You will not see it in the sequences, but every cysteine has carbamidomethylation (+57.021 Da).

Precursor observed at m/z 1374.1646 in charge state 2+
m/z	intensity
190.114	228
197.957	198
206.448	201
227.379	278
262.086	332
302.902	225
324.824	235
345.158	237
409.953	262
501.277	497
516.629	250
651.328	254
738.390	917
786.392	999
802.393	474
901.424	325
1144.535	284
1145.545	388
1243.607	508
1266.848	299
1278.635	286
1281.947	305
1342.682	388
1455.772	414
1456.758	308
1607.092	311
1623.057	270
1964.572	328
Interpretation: NM(+15.99)VTGAAQM(+15.99)DGAILVVAATDGPMPQTR, 0.90
PTMs: oxidation on M2 and oxidation on M9 | Monoisotopic mass: 2746.3088 Da | Precursor error: +2.1 ppm | Intensity explained: 41% | Backbone bonds with an ion: 8 of 26 | Source protein: Elongation factor Tu (tuf, A5FIJ9) | Residues: 91-117 | Residues the ladder does not order: N1-M2, V3-I13, A17-T19, G21-M23, P24-R27
Fragment matches: y4 at 501.277; y7 at 786.392; y8 at 901.424; y11 at 1144.535; y12 at 1243.607; y13 at 1342.682; y14 at 1455.772; b2 at 262.086; y11+i at 1145.545

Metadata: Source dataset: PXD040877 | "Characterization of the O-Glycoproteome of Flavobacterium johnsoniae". In terms of species, the sample is from Flavobacterium johnsoniae UW101. The sample: strain: UW101; extract: SDS-PAGE gel bands, trypsin digest. The digest was prepared with trypsin. Instrument | Orbitrap Fusion Lumos.